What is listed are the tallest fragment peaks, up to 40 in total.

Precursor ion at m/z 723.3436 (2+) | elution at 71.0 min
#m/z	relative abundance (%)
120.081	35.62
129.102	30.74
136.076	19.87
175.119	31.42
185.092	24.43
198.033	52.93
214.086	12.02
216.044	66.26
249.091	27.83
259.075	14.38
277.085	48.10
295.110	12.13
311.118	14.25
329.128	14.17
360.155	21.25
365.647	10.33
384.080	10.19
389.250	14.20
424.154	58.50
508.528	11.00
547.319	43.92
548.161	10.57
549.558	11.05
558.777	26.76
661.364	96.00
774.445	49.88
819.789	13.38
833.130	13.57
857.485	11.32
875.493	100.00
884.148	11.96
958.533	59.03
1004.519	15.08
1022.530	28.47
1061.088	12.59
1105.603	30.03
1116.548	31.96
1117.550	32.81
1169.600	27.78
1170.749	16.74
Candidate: M[Oxidation]EFM[Oxidation]TINGTTLR
Certainty: high
PTMs: oxidation on M1 and oxidation on M4; Molecular formula: C60H100N16O21S2; Matched intensity: 62%; Backbone bonds with an ion: 8 of 11; Protein match: DNA mismatch repair protein Msh3 (MSH3, P20585); Protein positions: 532-543; Species: Homo sapiens
Matched peaks: 175.119 is y1 | 389.250 is y3 | 547.319 is y5 | 661.364 is y6 | 774.445 is y7 | 875.493 is y8 | 1022.530 is y9 | 1169.600 is y10 | 277.085 is b2 | 424.154 is b3 | 857.485 is y8-H2O | 958.533 is y9-CH4SO | 1004.519 is y9-H2O | 1105.603 is y10-CH4SO | 259.075 is b2-H2O | 360.155 is b3-CH4SO | 249.091 is a2 | 295.110 is internal FM[Oxidation] | 120.081 is Imm-F

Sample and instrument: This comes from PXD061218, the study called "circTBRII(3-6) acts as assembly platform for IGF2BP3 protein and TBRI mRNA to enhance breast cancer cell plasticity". Origin (species): Homo sapiens. Sample details: strain: MDA-MB-231; material: cell lysate; extract: RNA pull-down with biotinylated antisense probe, on-bead tryptic digest. The protease used was trypsin. Instrument used: Orbitrap Exploris 480. Fragmentation used: HCD.